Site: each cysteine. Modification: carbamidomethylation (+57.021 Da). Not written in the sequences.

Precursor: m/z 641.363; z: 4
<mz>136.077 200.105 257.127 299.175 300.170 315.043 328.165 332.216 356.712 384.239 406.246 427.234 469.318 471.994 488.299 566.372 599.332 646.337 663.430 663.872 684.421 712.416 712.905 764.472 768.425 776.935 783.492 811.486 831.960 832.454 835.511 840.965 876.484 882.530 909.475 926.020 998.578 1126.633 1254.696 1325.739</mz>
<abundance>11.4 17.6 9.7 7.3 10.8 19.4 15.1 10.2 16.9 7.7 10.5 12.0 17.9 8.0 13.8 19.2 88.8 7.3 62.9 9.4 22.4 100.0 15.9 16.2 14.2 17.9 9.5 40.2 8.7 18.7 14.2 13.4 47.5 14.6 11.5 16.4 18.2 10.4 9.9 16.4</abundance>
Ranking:
1. RINSQLVAQQVAQQYATPPPPKK (very strong)
Formula: C114H188N34O33
Calculated mass: 2561.4078 Da
Matched intensity: 91%
Taxon: Homo sapiens
Stretches of unproven order: R1-N3, S4-Q5, P20-K23
Fragment assignments:
* 469.318 = y4
* 566.372 = y5
* 663.430 = y6
* 332.216 = y6^2+
* 764.472 = y7
* 835.511 = y8
* 998.578 = y9
* 1126.633 = y10
* 1254.696 = y11
* 1325.739 = y12
* 712.905 = y13^2+
* 776.935 = y14^2+
* 840.965 = y15^2+
* 876.484 = y16^2+
* 926.020 = y17^2+
* 384.239 = b3
* 599.332 = b5
* 300.170 = b5^2+
* 712.416 = b6
* 356.712 = b6^2+
* 811.486 = b7
* 406.246 = b7^2+
* 882.530 = b8
* 768.425 = y14-NH3^2+
* 831.960 = y15-H2O^2+
* 832.454 = y15-NH3^2+
* 684.421 = a6
* 783.492 = a7
* 200.105 = AQ internal
* 257.127 = QQ internal
* 299.175 = VAQ internal
* 328.165 = AQQ internal
* 427.234 = VAQQ internal
* 136.077 = imm(Y)

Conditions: This one is from Homo sapiens. Precursor fragmentation: HCD.